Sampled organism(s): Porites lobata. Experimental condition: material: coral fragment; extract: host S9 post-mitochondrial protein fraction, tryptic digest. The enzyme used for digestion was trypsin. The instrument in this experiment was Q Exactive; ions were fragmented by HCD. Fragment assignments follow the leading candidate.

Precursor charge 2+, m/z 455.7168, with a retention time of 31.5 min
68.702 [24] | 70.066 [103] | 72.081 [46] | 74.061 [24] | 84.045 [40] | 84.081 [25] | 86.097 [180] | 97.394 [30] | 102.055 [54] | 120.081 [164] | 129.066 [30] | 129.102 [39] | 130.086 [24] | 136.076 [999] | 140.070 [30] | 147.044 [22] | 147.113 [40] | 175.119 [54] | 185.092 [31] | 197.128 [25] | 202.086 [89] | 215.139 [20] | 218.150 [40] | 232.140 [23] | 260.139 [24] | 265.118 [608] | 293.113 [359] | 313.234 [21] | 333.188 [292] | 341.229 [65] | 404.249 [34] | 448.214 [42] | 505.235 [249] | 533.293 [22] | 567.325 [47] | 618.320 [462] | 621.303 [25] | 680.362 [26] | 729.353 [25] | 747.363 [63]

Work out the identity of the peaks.
175.119: y1 +R; 232.140: y2 +G; 333.188: y3 +T; 448.214: y4 +D; 505.235: y5 +G; 618.320: y6 +L; 747.363: y7 +E; 293.113: b2 +YE; 729.353: y7-H2O; 265.118: a2; 74.061: imm. T; 84.045: imm. E-H2O; 86.097: imm. L/I; 102.055: imm. E; 136.076: imm. Y

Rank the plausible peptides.
#1 YELGDTGR (confidence 99%)

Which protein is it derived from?
Opine dehydrogenase domain-containing protein (PLOB_00047653, A0ABN8PTI7), residues 202 to 209.

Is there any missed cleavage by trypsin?
None.

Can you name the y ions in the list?
y1, y2, y3, y4, y5, y6 and y7.

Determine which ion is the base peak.
Peak m/z 136.076 -> imm. Y: the immonium ion of tyrosine.